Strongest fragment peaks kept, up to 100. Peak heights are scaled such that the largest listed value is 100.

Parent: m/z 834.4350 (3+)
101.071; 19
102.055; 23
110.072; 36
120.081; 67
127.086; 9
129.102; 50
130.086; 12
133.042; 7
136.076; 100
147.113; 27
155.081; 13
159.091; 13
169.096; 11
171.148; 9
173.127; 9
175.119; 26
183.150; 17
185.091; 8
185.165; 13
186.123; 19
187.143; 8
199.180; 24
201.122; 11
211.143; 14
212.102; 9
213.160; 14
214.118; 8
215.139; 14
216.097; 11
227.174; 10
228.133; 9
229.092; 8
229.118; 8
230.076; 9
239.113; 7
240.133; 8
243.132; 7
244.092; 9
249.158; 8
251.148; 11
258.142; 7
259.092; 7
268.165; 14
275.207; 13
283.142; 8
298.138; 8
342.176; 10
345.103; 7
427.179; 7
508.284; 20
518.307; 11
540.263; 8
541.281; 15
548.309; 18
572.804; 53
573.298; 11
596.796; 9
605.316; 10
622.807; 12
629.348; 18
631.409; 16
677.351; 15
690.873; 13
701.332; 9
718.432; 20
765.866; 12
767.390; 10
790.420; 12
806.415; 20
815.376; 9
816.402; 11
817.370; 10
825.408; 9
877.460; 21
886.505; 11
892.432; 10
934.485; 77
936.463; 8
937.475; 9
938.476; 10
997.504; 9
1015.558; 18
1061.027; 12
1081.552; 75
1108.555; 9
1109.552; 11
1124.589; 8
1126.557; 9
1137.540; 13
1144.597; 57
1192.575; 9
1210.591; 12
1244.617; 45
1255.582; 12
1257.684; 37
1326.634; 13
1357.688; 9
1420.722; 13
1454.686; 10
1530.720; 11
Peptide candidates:
- GPLLHISPAEELYFGSIESGEKK (confident, 99%)
Modifications: none
Calculated monoisotopic mass: 2500.2850 Da
Explained intensity: 66%
Backbone bonds with an ion: 17 of 22
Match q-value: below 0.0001
Protein match: Motile sperm domain-containing protein 2 (Mospd2, Q9CWP6)
Measured neutral mass: 2500.283 Da
Order not shown by the fragments: G1-P2, I6-S7, P8-A9, S19-E21
Peak assignments: 102.055 (E immonium) | 110.072 (H immonium) | 120.081 (F immonium) | 127.086 (a2) | 129.102 (y1-18) | 130.086 (y1-17) | 136.076 (Y immonium) | 147.113 (y1) | 155.081 (b2) | 169.096 (internal PA) | 173.127 (internal IS-28) | 183.150 (internal PL-28) | 185.091 (internal SP) | 199.180 (internal LL-28) | 201.122 (internal IS) | 211.143 (internal PL) | 215.139 (internal EL-28) | 227.174 (internal LL) | 243.132 (internal EL) | 251.148 (internal LH) | 259.092 (internal EE) | 268.165 (b3) | 275.207 (y2) | 298.138 (internal PAE) | 427.179 (internal PAEE) | 508.284 (b10^2+) | 518.307 (b5) | 540.263 (internal PAEEL) | 541.281 (y10^2+) | 548.309 (y5) | 572.804 (b11^2+) | 622.807 (y11^2+) | 629.348 (b12^2+) | 677.351 (y6) | 718.432 (b7) | 790.420 (y7) | 877.460 (y8) | 886.505 (b9) | 892.432 (y16^2+) | 934.485 (y9) | 1015.558 (b10) | 1061.027 (y19^2+) | 1081.552 (y10) | 1108.555 (y20-18^2+) | 1144.597 (b11) | 1244.617 (y11) | 1257.684 (b12) | 1357.688 (y12)

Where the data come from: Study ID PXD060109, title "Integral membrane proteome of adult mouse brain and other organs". The sample was taken from Mus musculus. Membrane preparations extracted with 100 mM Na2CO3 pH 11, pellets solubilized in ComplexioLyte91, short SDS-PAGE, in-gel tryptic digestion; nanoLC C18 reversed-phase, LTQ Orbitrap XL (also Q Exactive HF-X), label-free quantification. The sample: genotype: wild type; material: lung; extract: integral membrane fraction (carbonate-extracted); time: adult. The sample was digested using trypsin.